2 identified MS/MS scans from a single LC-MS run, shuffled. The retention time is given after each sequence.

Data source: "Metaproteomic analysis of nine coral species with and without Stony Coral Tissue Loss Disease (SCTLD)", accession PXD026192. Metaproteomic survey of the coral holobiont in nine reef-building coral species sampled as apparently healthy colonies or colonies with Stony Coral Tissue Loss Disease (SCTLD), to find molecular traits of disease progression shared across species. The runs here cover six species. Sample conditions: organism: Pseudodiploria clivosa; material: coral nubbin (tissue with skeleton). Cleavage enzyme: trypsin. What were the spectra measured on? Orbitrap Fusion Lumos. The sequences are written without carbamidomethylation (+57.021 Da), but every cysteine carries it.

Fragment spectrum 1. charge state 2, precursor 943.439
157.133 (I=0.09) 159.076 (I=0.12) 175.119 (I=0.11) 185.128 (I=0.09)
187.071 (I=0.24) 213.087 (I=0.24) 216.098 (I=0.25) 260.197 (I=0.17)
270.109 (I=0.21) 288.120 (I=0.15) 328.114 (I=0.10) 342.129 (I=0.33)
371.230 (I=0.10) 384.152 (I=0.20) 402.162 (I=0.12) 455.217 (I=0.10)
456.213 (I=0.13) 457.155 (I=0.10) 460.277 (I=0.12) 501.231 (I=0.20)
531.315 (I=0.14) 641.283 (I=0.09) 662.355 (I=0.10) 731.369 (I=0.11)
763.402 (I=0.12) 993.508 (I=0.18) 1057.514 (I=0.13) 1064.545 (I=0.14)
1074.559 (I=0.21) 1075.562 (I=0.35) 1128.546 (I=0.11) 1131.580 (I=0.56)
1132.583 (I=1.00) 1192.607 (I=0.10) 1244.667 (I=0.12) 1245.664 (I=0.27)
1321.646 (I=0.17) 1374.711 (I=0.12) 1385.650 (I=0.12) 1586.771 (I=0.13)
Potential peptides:
- N[Deamidated]ATNVEQAFM[Oxidation]TMAAEIK - 98%
Fragment annotation: {"260.20": "y_2", "460.28": "y_4", "531.32": "y_5", "662.36": "y_6", "763.40": "y_7", "1057.51": "y_9", "1128.55": "y_10", "1385.65": "y_12", "187.07": "b_2", "288.12": "b_3", "402.16": "b_4", "501.23": "b_5", "371.23": "y_3-H2O", "993.51": "y_9-CH4SO", "1064.55": "y_10-CH4SO", "1192.61": "y_11-CH4SO", "1321.65": "y_12-CH4SO", "270.11": "b_3-H2O", "384.15": "b_4-H2O", "159.08": "a_2"}
Eluted at 66.7 min

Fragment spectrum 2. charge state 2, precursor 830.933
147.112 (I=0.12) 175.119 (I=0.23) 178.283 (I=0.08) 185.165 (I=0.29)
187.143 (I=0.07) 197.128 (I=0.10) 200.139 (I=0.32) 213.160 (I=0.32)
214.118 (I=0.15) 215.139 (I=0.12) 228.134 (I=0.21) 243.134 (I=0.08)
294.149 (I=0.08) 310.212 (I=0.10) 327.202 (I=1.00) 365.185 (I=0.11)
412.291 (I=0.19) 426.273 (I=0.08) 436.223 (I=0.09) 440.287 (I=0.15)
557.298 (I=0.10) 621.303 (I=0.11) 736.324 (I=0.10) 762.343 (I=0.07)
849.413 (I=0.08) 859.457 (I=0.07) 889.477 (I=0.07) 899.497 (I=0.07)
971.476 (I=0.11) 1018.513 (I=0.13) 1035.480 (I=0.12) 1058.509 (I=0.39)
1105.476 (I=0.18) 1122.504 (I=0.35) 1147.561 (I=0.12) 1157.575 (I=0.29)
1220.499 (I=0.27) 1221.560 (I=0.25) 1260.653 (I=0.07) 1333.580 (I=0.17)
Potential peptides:
- IVNIVSGELN[Deamidated]NAAAM[Oxidation]K - 95%
Fragment annotation: {"147.11": "y_1", "294.15": "y_2", "365.19": "y_3", "436.22": "y_4", "621.30": "y_6", "736.32": "y_7", "849.41": "y_8", "1035.48": "y_10", "1122.50": "y_11", "213.16": "b_2", "327.20": "b_3", "440.29": "b_4", "971.48": "y_10-CH4SO", "1058.51": "y_11-CH4SO", "1105.48": "y_11-NH3", "1157.58": "y_12-CH4SO", "185.17": "a_2", "412.29": "a_4", "200.14": "int NI-CO", "214.12": "int VN", "215.14": "int EL-CO", "228.13": "int NI", "243.13": "int EL", "426.27": "int VNIV"}
Eluted at 44.0 min